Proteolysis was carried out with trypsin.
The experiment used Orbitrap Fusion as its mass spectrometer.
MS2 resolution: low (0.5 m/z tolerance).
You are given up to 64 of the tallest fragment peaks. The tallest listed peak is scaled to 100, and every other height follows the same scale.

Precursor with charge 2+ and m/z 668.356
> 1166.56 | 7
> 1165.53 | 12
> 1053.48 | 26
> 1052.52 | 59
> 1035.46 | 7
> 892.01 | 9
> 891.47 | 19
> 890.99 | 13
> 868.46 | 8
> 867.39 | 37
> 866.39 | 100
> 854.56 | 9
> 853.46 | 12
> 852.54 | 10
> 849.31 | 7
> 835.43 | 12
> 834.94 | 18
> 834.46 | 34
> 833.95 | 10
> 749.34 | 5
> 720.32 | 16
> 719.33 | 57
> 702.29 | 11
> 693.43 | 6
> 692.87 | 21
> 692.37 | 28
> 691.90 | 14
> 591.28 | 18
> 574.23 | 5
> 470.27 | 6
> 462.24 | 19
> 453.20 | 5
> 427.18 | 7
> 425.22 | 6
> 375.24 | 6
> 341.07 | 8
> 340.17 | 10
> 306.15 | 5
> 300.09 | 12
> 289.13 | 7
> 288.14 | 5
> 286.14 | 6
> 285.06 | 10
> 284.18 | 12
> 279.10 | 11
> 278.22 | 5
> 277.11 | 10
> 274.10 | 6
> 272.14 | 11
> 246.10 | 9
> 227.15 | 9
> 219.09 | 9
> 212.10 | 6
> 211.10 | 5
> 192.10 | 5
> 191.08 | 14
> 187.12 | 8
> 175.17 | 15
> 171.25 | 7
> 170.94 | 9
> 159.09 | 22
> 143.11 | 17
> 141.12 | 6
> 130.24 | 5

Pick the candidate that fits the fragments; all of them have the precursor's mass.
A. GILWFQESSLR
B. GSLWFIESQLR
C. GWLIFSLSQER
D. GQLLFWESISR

(A)

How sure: near certain
Matched peaks: a2 at 143.11, W immonium at 159.09, b2 at 170.94, y1 at 175.17, b3 at 284.18, y2 at 288.14, y3 at 375.24, b4-NH3 at 453.20, y4 at 462.24, b4 at 470.27, y5 at 591.28, y6-NH3 at 702.29, y6 at 719.33, y6+i at 720.32, y7-NH3 at 849.31, y7 at 866.39, y7+i at 867.39, y8-NH3 at 1035.46, y8 at 1052.52, y8+i at 1053.48, y9 at 1165.53, y9+i at 1166.56